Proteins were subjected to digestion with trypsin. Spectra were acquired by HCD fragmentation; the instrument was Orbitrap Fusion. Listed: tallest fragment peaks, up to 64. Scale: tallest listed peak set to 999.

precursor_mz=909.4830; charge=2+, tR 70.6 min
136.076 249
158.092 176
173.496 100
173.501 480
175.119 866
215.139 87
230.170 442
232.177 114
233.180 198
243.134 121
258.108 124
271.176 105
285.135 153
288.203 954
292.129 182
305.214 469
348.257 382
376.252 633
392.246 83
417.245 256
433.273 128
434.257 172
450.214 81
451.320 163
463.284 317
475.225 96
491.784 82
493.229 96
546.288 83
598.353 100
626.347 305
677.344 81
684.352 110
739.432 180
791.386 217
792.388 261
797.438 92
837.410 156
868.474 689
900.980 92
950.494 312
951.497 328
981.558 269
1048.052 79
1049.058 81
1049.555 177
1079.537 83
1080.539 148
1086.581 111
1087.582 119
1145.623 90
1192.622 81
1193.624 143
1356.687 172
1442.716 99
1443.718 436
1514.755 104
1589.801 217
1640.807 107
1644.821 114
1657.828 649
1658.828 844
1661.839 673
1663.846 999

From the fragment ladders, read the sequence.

With m/z 909.4830 and charge 2+, the precursor has a neutral mass of 1816.951 Da.

Here is the y series, read from the C-terminus and starting from water plus a proton (19.018):
y1 175.119: +156.101 = R
y2 288.203: +113.084 = L/I
y3 417.245: +129.042 = E
y4 546.288: +129.043 = E
y6 837.410: +291.122 = possibly Q + Y
y7 950.494: +113.084 = L/I
y8 1079.537: +129.043 = E
y9 1192.622: +113.085 = L/I
y11 1442.716: +250.094 = possibly S + Y
From: last y ion; to: whole peptide (MH+); difference: 375.24 = A with the terminal +304.21

With a proton (1.007) as the starting point, the b ladder from the N-terminus reads:
b1 376.252: +375.245 = A with the terminal +304.21
b2 463.284: +87.032 = S
b3 626.347: +163.063 = Y
b4 739.432: +113.085 = L/I
b5 868.474: +129.042 = E
b6 981.558: +113.084 = L/I

What the steps support is [+304.2071]-ASYLEL[291.122]EELR; they leave the rest open. Mass does not tell L from I, so L stands for either.

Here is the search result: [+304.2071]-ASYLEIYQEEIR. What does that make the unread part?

291.122 = YQ (calculated 291.122)
Whole peptide: calculated 1816.953 Da, measured 1816.951.

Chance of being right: 0.99
Assignments: 175.119 -> y1, 288.203 -> y2, 417.245 -> y3, 546.288 -> y4, 837.410 -> y6, 950.494 -> y7, 1079.537 -> y8, 1192.622 -> y9, 1442.716 -> y11, 376.252 -> b1, 463.284 -> b2, 626.347 -> b3, 739.432 -> b4, 868.474 -> b5, 981.558 -> b6, 158.092 -> y1-NH3, 271.176 -> y2-NH3, 348.257 -> a1, 598.353 -> a3, 493.229 -> SYLE internal, 136.076 -> immonium Y, 305.214 -> whole tag, 951.497 -> y7 M+1